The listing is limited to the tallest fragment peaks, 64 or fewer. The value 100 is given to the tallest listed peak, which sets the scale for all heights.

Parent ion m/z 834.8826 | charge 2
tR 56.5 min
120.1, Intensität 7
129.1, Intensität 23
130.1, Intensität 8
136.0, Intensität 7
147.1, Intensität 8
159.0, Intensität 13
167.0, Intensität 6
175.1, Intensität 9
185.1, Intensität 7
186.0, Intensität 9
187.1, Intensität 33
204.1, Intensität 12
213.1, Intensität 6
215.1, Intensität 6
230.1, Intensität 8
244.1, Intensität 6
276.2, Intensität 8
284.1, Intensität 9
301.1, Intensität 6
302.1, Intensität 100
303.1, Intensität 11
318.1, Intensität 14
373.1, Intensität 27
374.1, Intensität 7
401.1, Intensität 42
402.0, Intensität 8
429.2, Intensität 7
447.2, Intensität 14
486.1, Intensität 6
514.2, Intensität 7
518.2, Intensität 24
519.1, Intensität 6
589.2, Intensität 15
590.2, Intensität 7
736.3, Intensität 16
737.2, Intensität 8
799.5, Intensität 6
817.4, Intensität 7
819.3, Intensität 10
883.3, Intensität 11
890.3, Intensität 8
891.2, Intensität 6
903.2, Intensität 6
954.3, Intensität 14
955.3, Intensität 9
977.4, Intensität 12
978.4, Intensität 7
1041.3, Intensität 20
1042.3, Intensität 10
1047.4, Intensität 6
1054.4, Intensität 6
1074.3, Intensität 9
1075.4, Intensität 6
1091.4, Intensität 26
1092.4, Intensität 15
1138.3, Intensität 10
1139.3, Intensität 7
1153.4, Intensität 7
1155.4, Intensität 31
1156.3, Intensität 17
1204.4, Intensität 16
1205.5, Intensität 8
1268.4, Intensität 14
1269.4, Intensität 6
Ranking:
* DADVINSAM(ox)FAAENGK	0.99
Mods: oxidation on M9; Molecular formula: C69H109N19O27S; Mass error: +2.7 ppm; Bonds covered: 14 of 15; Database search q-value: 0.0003; Protein: Uncharacterized protein (A0A913X7A5); Taxon: Exaiptasia diaphana; Measured neutral mass: 1667.751 Da; Order not shown by the fragments: D1-A2
Annotation: imm. F (120.1), y1-H2O (129.1), y1 (147.1), a2 (159.0), y2-H2O (186.0), b2 (187.1), y2 (204.1), b3-H2O (284.1), y3-NH3 (301.1), b3 (302.1), y3 (318.1), a4 (373.1), b4 (401.1), b4 M+1 (402.0), y4-H2O (429.2), y4 (447.2), a5 (486.1), b5 (514.2), y5 (518.2), y5 M+1 (519.1), y6 (589.2), y6 M+1 (590.2), y7 (736.3), y7 M+1 (737.2), y8 (883.3), y9 (954.3), y9 M+1 (955.3), y10 (1041.3), y10 M+1 (1042.3), y11-NH3 (1138.3), y11-NH3 M+1 (1139.3), y11 (1155.4), y11 M+1 (1156.3), b12-H2O (1204.4), y12 (1268.4), y12 M+1 (1269.4)

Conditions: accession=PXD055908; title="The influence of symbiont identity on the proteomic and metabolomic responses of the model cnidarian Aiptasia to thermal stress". organism=Exaiptasia diaphana. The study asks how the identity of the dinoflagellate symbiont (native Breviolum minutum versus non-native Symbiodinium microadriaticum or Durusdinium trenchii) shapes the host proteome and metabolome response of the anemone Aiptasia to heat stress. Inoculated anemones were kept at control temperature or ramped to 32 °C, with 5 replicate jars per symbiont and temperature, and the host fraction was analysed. The sample: material: host tissue fraction (symbionts removed). The proteins had been digested by trypsin. Instrument and fragmentation method: Orbitrap Fusion Lumos, HCD. The fragment scans are low resolution (about ±0.5 m/z).